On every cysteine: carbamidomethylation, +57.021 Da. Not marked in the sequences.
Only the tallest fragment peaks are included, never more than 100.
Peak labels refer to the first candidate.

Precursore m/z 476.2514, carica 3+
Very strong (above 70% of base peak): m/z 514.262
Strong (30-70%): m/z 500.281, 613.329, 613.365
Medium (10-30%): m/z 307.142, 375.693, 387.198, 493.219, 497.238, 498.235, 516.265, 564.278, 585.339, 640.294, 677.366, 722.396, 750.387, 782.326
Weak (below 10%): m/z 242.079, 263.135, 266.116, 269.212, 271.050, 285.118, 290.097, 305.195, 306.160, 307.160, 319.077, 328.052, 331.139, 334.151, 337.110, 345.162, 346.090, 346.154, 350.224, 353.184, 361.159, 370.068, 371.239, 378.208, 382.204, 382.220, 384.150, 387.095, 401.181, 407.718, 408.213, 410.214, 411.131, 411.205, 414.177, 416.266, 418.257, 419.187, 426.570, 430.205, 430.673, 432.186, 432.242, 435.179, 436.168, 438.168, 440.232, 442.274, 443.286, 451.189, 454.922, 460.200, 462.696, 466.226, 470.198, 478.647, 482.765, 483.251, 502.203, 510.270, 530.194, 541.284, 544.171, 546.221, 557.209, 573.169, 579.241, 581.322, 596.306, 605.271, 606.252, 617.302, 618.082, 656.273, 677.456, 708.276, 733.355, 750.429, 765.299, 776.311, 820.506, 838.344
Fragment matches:
451.189	y3 +M(ox)ER
564.278	y4 +L
677.366	y5 +L
407.718	y6^2 +H
514.262	b4
613.329	b5 +V
750.387	b6 +H
375.693	b6^2
432.242	b7^2 +L
387.198	y3-CH4SO
500.281	y4-CH4SO
613.365	y5-CH4SO
750.429	y6-CH4SO
382.204	b3-NH3
497.238	b4-NH3
596.306	b5-NH3
733.355	b6-NH3
371.239	a3
722.396	a6
454.922	precursor-CH4SO^3
Possible peptides: {"RIEDVHLLM(ox)ER": "98%"}
Formula: C60H103N19O19S
Cleavages seen: 5 of 10
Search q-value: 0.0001

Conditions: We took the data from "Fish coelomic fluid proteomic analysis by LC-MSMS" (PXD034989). Enzyme: trypsin. Instrument used: timsTOF Pro.